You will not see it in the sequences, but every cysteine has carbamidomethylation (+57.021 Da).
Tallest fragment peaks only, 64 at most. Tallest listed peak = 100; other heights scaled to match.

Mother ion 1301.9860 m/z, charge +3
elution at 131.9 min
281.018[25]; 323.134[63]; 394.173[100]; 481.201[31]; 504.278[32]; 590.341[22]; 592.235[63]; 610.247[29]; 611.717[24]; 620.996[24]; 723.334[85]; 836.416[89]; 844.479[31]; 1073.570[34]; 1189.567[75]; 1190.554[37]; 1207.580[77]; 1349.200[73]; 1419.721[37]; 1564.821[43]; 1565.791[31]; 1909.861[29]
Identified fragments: y5 = 504.28, y11 = 1073.57, y15 = 1564.82, y25(2+) = 1349.20, b3 = 323.13, b4 = 394.17, b5 = 481.20, b6 = 610.25, b7 = 723.33, b8 = 836.42, b11 = 1207.58, y14-NH3 = 1419.72, b6-H2O = 592.24, b11-H2O = 1189.57, b11-NH3 = 1190.55
Rank 1: (-17.03)-QPNASELLFSHPPPKDEQEVLQSLYRPGSATATQGK
Conf.: 90%
PTMs: cyclisation to pyroglutamate on the N-terminus; Calculated monoisotopic mass: 3902.9439 Da; Matched intensity: 82%; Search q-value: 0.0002; Protein: Mitochondrial RNA binding complex 1 subunit (LtaPh_3327400, A0A640KWS6); Protein positions: 415-450; Neutral mass: 3902.936 Da; Order not shown by the fragments: Q1-N3, F9-H11, P12-L21, Q22-Y25, R26-T31, A32-K36

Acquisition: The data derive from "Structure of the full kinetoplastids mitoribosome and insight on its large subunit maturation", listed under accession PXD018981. Species in the dataset: Leishmania tarentolae and Trypanosoma cruzi cruzi. Digestion protease: trypsin. Spectrometer: Q Exactive.